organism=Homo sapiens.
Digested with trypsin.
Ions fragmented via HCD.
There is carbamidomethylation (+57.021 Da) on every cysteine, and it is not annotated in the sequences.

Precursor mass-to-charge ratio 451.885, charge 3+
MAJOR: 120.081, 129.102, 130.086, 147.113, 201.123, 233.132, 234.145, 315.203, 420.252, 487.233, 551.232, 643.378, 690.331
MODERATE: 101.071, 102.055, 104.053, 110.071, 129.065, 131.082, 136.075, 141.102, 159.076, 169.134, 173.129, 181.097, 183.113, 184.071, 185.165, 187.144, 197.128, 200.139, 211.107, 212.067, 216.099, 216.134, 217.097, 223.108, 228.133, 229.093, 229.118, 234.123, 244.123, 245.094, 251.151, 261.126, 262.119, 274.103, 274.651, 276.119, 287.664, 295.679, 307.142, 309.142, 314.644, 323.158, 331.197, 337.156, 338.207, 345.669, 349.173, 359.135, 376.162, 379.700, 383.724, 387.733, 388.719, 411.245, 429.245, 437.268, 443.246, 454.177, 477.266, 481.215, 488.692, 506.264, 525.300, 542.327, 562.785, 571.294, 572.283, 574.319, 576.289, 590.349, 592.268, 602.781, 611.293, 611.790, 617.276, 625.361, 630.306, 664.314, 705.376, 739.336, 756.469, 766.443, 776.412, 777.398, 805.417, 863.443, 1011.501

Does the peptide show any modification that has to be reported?
Yes, the peptide bears oxidation on M9.

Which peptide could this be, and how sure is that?
* SARNFNLPM(+15.99)CK (99%)

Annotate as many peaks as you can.
Imm-M at 104.053, Imm-F at 120.081, y(1)-H2O at 129.102, y(1)-NH3 at 130.086, a(2) at 131.082, y(1) at 147.113, b(2) at 159.076, y(4) 2+ at 276.119, y(2) at 307.142, b(6)-NH3 2+ at 337.156, b(6) 2+ at 345.669, internal NFN at 376.162, y(3) at 454.177, y(4)-CH4SO at 487.233, y(4) at 551.232, b(5) at 576.289, y(5) at 664.314, b(6) at 690.331
Looks chimeric with: M(+15.99)LTINPAK [z=2] - b(2) at 261.126, y(3) at 315.203, y(4) at 429.245, y(5) at 542.327, y(6) at 643.378